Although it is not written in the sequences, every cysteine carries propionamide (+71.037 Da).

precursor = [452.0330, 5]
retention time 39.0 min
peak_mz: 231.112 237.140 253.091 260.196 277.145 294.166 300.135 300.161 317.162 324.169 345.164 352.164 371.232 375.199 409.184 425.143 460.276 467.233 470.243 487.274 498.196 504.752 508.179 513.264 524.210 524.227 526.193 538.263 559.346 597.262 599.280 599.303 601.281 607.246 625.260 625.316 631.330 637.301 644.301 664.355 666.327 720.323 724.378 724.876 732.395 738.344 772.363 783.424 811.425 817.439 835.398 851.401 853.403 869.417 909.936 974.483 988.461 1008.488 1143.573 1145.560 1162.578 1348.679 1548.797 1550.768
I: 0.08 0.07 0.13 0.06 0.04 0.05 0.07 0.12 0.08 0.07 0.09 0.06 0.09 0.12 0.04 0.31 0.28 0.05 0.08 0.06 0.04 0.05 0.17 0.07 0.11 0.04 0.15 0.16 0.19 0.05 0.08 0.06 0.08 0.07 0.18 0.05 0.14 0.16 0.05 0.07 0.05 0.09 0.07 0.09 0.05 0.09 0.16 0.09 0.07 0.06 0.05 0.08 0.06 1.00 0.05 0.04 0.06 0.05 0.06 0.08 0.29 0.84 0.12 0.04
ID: ALVHDGDTVSVHRPSFYAER
Match confidence: 0.99
Could also be: nothing close
Modified residues: none
Calculated monoisotopic mass: 2255.1083 Da
Intensity explained: 53%
Protein: Phosphatidylinositol 4-phosphate 5-kinase type-1 gamma (PIP5K1C, O60331)
Neutral mass: 2255.129 Da
Residues the ladder does not order: A1-D7, S15-F16, A18-R20
Explained peaks: 253.091 HD internal | 294.166 HR internal | 324.169 SVH internal | 352.164 VHD internal | 375.199 y(3) | 409.184 VHDG internal | 425.143 HDGD internal | 504.752 y(8)-NH3++ | 513.264 y(8)++ | 538.263 y(4) | 631.330 y(10)++ | 666.327 y(11)-NH3++ | 724.378 y(12)++ | 724.876 y(12)++ M+1 | 772.363 y(6) | 851.401 y(7)-H2O | 869.417 y(7) | 1008.488 y(8)-NH3 | 1145.560 y(9)-NH3 | 1162.578 y(9) | 1348.679 y(11) | 1548.797 y(13)

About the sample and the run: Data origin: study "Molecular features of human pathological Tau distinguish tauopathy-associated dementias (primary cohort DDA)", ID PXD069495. Sample organism: Homo sapiens. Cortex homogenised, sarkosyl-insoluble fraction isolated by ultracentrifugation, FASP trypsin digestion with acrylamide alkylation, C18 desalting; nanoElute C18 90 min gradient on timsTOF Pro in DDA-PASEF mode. Sample details: material: cerebral cortex; clinical group: chronic traumatic encephalopathy; extract: sarkosyl-insoluble fraction. Proteins were digested with trypsin. Instrument of acquisition: timsTOF Pro.